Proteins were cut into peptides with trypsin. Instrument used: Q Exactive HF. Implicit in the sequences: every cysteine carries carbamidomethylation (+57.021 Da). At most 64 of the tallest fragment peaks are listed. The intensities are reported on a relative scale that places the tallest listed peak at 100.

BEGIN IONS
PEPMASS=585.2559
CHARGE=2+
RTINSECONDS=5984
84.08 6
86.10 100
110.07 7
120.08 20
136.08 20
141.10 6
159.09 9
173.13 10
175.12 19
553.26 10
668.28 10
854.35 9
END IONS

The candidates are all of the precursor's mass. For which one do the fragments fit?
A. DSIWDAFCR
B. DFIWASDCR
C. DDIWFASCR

Answer: A

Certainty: high, 99%
Explained peaks:
86.10 Imm-L/I
120.08 Imm-F
159.09 Imm-W
175.12 y1
553.26 y4
668.28 y5
854.35 y6